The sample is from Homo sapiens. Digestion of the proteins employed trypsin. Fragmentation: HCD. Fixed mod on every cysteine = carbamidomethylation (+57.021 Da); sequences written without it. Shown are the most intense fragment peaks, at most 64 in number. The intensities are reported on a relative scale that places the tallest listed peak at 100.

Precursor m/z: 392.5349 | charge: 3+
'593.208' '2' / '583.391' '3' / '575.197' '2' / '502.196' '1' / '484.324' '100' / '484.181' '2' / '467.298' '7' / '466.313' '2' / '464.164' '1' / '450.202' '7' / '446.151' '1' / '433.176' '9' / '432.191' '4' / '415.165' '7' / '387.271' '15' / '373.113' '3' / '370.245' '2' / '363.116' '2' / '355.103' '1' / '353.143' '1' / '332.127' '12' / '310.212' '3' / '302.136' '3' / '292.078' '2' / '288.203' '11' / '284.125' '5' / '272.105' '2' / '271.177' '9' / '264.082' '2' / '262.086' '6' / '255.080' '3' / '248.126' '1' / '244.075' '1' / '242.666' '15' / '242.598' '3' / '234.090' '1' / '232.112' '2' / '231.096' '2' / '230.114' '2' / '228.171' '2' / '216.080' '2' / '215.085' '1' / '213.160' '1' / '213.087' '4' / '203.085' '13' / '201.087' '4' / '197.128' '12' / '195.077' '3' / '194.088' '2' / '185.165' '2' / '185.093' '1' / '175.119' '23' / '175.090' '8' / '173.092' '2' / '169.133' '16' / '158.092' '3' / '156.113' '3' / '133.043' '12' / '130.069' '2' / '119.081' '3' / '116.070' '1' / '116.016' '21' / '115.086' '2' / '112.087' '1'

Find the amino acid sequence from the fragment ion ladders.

The neutral mass is 1174.583 Da for the 3+ precursor at m/z 392.5349.

y ions in order from the C-terminus, measured from water plus a proton (19.018):
y1 175.119: +156.101 = R
y2 288.203: +113.084 = L/I
y3 387.271: +99.068 = V
y4 484.324: +97.053 = P
y5 583.391: +99.067 = V
MH+ minus the last y ion: 592.20 = a gap, left open

b ladder (N-terminus first), start = proton (1.007):
b2 203.085: +202.078 = a gap that may be A + M, or D + S, or T + T (this step gives no order)
b3 332.127: +129.042 = E
b4 433.176: +101.049 = T
b5 593.208: +160.032 = C(+57.02)

Putting the steps together: {202.078}ETCVPVLR. This is not a full sequence. Each L may be isoleucine.

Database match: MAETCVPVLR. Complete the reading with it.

The gap of 202.078 is MA, calculated 202.078.
Whole peptide: calculated 1174.584 Da, measured 1174.583.

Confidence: confident, 99%
Interpreted peaks: 484.324 is y4; 175.119 is y1; 169.133 is internal VP-28; 242.666 is y4(2+); 387.271 is y3; 203.085 is b2; 197.128 is internal VP; 332.127 is b3; 133.043 is Imm-C(cam); 288.203 is y2; 433.176 is b4; 271.177 is y2-17; 175.090 is a2; 467.298 is y4-17; 415.165 is b4-18; 262.086 is internal TC; 284.125 is internal AET-18; 201.087 is internal AE; 213.087 is internal ET-18; 158.092 is y1-17; 302.136 is internal AET; 583.391 is y5; 310.212 is internal PVL; 593.208 is b5; 231.096 is internal ET; 575.197 is b5-18; 185.165 is internal VL-28; 370.245 is y3-17; 466.313 is y4-18; 173.092 is internal AE-28; 213.160 is internal VL; 112.087 is Imm-R-17; 244.075 is internal TC-18; 234.090 is internal TC-28